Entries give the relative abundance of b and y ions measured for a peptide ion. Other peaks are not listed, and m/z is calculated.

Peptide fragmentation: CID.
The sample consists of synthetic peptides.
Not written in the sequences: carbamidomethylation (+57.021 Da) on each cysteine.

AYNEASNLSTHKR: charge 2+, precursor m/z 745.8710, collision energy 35
> (303.214,7) [y2]
> (349.151,5) [b3]
> (440.273,19) [y3]
> (471.759,2) [y8²⁺]
> (478.193,14) [b4]
> (507.278,10) [y9²⁺]
> (541.320,26) [y4]
> (549.230,14) [b5]
> (571.799,10) [y10²⁺]
> (594.768,2) [b11²⁺]
> (628.353,100) [y5]
> (636.262,10) [b6]
> (658.815,7) [b12²⁺]
> (710.352,24) [y12²⁺]
> (741.437,10) [y6]
> (855.480,43) [y7]
> (863.389,21) [b8]
> (942.512,79) [y8]
> (950.421,7) [b9]
> (1013.549,62) [y9]
> (1051.469,5) [b10]
> (1142.591,14) [y10]
> (1188.528,12) [b11]
> (1256.634,14) [y11]
> (1316.623,45) [b12]

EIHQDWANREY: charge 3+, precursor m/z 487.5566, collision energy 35
> (182.081,17) [y1]
> (291.138,12) [y4²⁺]
> (311.124,3) [y2]
> (312.143,2) [b5²⁺]
> (326.656,10) [y5²⁺]
> (405.182,14) [b6²⁺]
> (419.696,24) [y6²⁺]
> (440.701,47) [b7²⁺]
> (467.225,10) [y3]
> (477.209,2) [y7²⁺]
> (497.723,28) [b8²⁺]
> (575.773,2) [b9²⁺]
> (581.268,100) [y4]
> (609.768,2) [y9²⁺]
> (623.278,7) [b5]
> (640.294,31) [b10²⁺]
> (652.305,41) [y5]

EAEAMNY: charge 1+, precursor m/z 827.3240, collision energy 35
> (296.124,6) [y2]
> (330.130,3) [b3]
> (401.167,13) [b4]
> (427.165,20) [y3]
> (498.202,23) [y4]
> (532.207,68) [b5]
> (627.244,19) [y5]
> (646.250,100) [b6]